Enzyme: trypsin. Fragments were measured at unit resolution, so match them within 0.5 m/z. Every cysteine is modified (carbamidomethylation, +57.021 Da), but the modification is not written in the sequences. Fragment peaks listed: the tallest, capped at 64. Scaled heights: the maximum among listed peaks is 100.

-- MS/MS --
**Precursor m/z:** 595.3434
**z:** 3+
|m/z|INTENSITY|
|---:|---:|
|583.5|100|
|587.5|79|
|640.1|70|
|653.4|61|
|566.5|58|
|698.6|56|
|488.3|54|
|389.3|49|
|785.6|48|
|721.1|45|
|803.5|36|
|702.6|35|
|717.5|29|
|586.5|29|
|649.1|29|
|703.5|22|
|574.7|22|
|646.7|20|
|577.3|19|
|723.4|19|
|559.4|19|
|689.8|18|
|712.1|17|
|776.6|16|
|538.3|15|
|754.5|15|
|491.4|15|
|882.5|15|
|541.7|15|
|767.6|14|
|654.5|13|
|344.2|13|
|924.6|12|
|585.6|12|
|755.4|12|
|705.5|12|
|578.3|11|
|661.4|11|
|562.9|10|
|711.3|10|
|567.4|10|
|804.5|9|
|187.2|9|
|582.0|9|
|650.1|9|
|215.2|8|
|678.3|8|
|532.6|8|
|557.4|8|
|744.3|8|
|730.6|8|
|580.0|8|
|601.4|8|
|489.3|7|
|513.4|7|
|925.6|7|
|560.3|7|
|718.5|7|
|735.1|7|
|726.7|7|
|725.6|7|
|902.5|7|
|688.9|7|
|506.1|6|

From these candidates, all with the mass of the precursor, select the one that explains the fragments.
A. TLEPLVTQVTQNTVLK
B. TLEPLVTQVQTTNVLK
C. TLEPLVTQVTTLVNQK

TLEPLVTQVTTLVNQK, choice C.

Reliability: 99%
Assignments:
y3 389.3
y4 488.3
y5 601.4
y6 702.6
y7 803.5
y8 902.5
y10++ 566.5
y13++ 721.1
y14++ 785.6
b2 215.2
b3 344.2
b6 653.4
b7 754.5
b8 882.5
b9++ 491.4
b12++ 649.1
b13++ 698.6
y13-H2O++ 712.1
y14-H2O++ 776.6
b12-H2O++ 640.1
a2 187.2
b11-H2O++ or y5-H2O 583.5
y4 isotope 489.3
b6 isotope 654.5
y7 isotope 804.5